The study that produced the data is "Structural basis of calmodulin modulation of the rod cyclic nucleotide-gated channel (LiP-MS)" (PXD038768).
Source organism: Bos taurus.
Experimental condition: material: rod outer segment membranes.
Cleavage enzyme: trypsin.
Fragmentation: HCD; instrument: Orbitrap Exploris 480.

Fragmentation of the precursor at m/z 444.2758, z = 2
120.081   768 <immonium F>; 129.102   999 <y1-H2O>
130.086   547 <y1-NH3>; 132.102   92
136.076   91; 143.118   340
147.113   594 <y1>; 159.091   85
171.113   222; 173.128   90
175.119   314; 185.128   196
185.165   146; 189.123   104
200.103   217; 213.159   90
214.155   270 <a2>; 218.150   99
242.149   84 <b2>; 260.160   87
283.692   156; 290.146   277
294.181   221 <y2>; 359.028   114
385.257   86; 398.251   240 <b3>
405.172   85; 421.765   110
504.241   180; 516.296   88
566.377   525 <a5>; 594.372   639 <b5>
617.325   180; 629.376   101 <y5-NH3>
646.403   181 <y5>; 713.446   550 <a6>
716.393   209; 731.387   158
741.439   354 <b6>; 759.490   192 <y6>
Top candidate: [Carbamidomethyl]-ALRPVFK
Match probability: 0.75